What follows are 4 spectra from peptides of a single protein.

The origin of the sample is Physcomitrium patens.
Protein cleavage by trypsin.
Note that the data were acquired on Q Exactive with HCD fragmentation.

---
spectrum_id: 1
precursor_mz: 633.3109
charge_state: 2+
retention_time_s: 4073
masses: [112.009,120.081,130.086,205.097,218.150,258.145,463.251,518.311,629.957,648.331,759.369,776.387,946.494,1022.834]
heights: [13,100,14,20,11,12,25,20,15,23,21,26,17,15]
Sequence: FGDGLQNAGSTAK, very high
Marked peaks:
120.081	immonium F
130.086	y1-NH3
205.097	b2
218.150	y2
463.251	y5
648.331	y7
759.369	y8-NH3
776.387	y8
946.494	y10

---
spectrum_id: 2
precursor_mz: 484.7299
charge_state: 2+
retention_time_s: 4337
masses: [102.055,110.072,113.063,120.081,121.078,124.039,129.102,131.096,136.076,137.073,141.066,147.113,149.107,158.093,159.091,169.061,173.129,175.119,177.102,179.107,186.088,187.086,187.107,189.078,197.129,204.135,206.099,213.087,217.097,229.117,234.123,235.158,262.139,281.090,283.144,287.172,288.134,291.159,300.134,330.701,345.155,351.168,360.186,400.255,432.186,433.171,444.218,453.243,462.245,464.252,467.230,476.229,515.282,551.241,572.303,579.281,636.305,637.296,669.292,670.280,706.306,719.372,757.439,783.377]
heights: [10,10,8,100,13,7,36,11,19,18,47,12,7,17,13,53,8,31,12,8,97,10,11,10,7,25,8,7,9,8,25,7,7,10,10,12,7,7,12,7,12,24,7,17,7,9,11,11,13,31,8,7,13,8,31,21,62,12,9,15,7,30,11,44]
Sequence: ANFGDLM[Oxidation]GK, very high
Marked peaks:
120.081	immonium F
129.102	y1-H2O
147.113	y1
158.093	a2
169.061	b2-NH3
186.088	b2
187.107	y2-NH3
204.135	y2
229.117	internal DL
287.172	y3-CH4SO
351.168	y3
400.255	y4-CH4SO
464.252	y4
515.282	y5-CH4SO
572.303	y6-CH4SO
579.281	y5
636.305	y6
719.372	y7-CH4SO
783.377	y7

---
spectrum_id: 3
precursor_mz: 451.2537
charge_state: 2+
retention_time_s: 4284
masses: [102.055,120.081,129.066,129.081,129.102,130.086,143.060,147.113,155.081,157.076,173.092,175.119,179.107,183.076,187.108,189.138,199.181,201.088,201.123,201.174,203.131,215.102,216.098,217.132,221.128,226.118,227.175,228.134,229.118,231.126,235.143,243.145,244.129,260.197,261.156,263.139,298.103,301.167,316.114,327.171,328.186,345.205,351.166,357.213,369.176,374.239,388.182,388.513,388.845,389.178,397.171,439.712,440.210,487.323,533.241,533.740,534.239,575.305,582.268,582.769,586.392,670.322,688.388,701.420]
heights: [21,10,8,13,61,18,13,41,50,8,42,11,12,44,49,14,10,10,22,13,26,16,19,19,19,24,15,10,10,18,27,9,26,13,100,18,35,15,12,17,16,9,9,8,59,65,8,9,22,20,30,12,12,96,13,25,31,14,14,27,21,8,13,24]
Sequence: EADVLLNK, very high
Marked peaks:
102.055	a1
129.102	y1-H2O
130.086	y1-NH3
147.113	y1
173.092	a2
183.076	b2-H2O
201.088	b2
243.145	y2-H2O
244.129	y2-NH3
261.156	y2
298.103	b3-H2O
316.114	b3
328.186	internal DVL
357.213	y3-NH3
374.239	y3
397.171	b4-H2O
487.323	y4
586.392	y5
701.420	y6

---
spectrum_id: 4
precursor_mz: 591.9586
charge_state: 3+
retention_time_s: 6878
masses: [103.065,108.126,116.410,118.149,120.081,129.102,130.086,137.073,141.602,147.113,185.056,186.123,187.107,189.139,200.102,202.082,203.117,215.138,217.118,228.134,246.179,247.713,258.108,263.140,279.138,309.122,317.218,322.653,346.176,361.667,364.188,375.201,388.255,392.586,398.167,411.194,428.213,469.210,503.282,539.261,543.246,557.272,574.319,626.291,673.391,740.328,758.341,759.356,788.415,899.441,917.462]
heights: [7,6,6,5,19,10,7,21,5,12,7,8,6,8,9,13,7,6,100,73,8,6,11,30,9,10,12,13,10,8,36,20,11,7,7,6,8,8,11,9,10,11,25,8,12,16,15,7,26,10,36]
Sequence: QAGSAAASNVEDVADAAVK, very high
Marked peaks:
129.102	y1-H2O
130.086	y1-NH3
147.113	y1
200.102	b2
246.179	y2
258.108	internal ADA
317.218	y3
388.255	y4
398.167	b5-NH3
503.282	y5
539.261	b7-H2O
557.272	b7
574.319	y6
626.291	b8-H2O
673.391	y7
740.328	b9-H2O
758.341	b9
788.415	y8
899.441	y9-H2O
917.462	y9

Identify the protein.
Uncharacterized protein (LOC112272658, A0A2K1IX92).

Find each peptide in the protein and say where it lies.
EADVLLNK (107-114), FGDGLQNAGSTAK (127-139), QAGSAAASNVEDVADAAVK (140-158), ANFGDLMGK (169-177).

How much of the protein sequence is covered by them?
49 of its 278 residues (18%).